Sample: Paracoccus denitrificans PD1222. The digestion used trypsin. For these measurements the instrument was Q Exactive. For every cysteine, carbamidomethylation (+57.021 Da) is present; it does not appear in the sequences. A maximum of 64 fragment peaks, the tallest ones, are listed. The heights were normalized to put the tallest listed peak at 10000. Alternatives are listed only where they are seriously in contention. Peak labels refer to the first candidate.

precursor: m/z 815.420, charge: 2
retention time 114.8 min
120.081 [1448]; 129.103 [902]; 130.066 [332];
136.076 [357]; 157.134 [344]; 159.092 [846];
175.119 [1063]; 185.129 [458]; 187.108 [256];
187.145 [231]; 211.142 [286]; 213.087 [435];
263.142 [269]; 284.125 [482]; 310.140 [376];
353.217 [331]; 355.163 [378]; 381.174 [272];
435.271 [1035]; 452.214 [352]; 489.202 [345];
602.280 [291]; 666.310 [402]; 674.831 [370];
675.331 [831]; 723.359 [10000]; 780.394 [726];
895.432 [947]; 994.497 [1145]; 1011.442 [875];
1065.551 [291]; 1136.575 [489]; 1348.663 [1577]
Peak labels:
  175.119 y1 +R
  435.271 y3 +IF
  895.432 y7
  994.497 y8 +V
  1065.551 y9 +A
  1136.575 y10 +A
  1348.663 y12 +PD
  674.831 y12++
  723.359 y13++ +P
  185.129 b2 +AL
  666.310 y12-NH3++
  157.134 a2
  211.142 LP internal
  213.087 PD internal
  284.125 PDA internal
  310.140 PPD internal
  355.163 PDAA internal
  381.174 PPDA internal
  452.214 PPDAA internal
  120.081 imm(F)
Best candidate: ALPPDAAVDMVDIFR, probability 99%
Modified residues: none; Chemical formula: C73H116N18O22S; Calculated mass: 1628.8232 Da; Share of listed intensity explained: 77%; Bonds covered: 8 of 14; Protein match: CoA-binding domain protein (Pden_3824, A1B8P6); Observed mass: 1628.825 Da